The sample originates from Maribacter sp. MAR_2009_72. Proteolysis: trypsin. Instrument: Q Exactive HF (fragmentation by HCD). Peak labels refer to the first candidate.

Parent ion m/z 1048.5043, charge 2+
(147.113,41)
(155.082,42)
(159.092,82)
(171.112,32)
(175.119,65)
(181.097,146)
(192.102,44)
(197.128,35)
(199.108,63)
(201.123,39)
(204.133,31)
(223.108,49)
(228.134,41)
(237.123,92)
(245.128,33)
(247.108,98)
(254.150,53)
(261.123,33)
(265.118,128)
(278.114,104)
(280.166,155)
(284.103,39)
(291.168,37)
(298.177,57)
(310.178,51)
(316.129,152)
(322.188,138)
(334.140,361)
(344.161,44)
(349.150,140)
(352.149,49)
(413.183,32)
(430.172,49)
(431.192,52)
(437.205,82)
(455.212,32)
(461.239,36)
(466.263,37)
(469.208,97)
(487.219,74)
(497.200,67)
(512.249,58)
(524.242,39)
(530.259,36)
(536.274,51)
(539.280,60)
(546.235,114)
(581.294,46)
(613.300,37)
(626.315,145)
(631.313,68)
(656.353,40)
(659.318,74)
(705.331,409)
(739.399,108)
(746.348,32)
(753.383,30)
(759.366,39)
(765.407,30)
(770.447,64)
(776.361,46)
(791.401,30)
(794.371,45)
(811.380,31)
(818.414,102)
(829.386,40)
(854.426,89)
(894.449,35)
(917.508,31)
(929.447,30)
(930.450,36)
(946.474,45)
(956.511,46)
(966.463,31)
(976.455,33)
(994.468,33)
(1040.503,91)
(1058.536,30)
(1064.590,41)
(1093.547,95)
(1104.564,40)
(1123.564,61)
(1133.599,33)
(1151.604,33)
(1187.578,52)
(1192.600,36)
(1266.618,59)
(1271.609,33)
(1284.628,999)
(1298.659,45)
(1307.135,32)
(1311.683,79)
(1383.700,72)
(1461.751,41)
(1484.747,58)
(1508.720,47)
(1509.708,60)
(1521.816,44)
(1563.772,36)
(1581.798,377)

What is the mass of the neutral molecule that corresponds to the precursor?
Take the m/z, subtract 1.00728, multiply what remains by 2, and you get 2094.994 Da.

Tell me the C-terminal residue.
Lysine, written K.

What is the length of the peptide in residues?
Residue count: 18.

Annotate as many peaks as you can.
147.11 is y1 +K, 204.13 is y2 +G, 291.17 is y3 +S, 539.28 is y5 +TF, 626.32 is y6 +S, 739.40 is y7 +I, 854.43 is y8 +D, 1040.50 is y9 +W, 1187.58 is y10 +F, 1284.63 is y11 +P, 1383.70 is y12 +V, 1484.75 is y13 +T, 1581.80 is y14 +P, 791.40 is y14++, 265.12 is b2 +YT, 352.15 is b3 +S, 512.25 is y9-NH3++, 1266.62 is y11-H2O, 1563.77 is y14-H2O, 247.11 is b2-H2O, 334.14 is b3-H2O, 497.20 is b4-H2O, 794.37 is b7-H2O, 237.12 is a2, 171.11 is internal-PT-CO, 181.10 is internal-PT-H2O, 197.13 is internal-VP, 199.11 is internal-PT, 201.12 is internal-TV, 245.13 is internal-PF, 261.12 is internal-YP, 280.17 is internal-PTV-H2O, 298.18 is internal-PTV, 461.24 is internal-YPTV, 546.24 is internal-PFWD, 659.32 is internal-PFWDI, 746.35 is internal-PFWDIS, 159.09 is imm. W

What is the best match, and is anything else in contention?
YTSYPTVPFWDISTFSGK
Confidence in the match: 99%

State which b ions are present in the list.
b2 and b3.

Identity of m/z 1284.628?
At m/z 1284.628: y11, corresponding to the last 11 residues (PFWDISTFSGK), charge 1+.

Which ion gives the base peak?
The signal at m/z 1284.628 is annotated y11: the last 11 residues (PFWDISTFSGK), charge 1+.